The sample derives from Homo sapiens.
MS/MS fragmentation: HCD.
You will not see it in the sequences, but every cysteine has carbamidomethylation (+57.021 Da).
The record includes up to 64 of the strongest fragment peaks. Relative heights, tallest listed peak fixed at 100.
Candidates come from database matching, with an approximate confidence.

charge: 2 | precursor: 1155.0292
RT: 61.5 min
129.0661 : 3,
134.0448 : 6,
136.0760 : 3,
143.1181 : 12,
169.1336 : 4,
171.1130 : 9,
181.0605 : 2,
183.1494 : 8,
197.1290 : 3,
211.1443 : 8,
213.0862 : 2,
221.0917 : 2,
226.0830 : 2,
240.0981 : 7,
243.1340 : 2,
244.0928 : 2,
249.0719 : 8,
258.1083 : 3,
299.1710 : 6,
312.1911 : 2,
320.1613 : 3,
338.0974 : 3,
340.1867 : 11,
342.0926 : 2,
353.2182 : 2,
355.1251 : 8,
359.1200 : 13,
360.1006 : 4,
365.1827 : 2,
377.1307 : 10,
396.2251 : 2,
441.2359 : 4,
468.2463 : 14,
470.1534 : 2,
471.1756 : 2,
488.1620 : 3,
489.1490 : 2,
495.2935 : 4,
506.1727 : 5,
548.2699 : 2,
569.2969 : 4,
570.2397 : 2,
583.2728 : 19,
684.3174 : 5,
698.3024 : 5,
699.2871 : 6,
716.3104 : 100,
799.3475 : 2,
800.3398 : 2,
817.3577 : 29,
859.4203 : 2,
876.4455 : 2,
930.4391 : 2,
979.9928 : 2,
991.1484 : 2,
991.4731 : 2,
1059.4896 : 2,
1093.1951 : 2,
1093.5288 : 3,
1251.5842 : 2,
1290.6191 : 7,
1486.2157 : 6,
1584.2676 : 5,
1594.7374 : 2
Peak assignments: 134.04 is y(1) +D; 249.07 is y(2) +D; 377.13 is y(3) +Q; 506.17 is y(4) +E; 716.31 is y(6) +PL; 817.36 is y(7) +T; 930.44 is y(8) +L; 1059.49 is y(9) +E; 221.09 is b(2) +YG; 320.16 is b(3) +V; 548.27 is b(5) +LD; 876.45 is b(8) +TNI; 359.12 is y(3)-18; 360.10 is y(3)-17; 488.16 is y(4)-18; 489.15 is y(4)-17; 698.30 is y(6)-18; 699.29 is y(6)-17; 799.35 is y(7)-18; 859.42 is b(8)-17; 183.15 is internal PL-28; 211.14 is internal PL; 226.08 is internal EN-18; 240.10 is internal EQ-18; 243.13 is internal IE; 244.09 is internal EN; 258.11 is internal EQ; 312.19 is internal LTP; 340.19 is internal PLE; 441.24 is internal ELTP; 468.25 is internal PLEQ; 583.27 is internal PLEQD; 136.08 is immonium Y
Best match: YGVLDTNIENMELTPLEQDD (prob. 99%)
Modifications: none; Molecular formula: C98H153N23O39S; Mass error: +0.9 ppm; Matched intensity: 73%; Bond coverage: 12 of 19; From protein: Membrane protein FAM174A (FAM174A, Q8TBP5); Location: 156-175; Species: Homo sapiens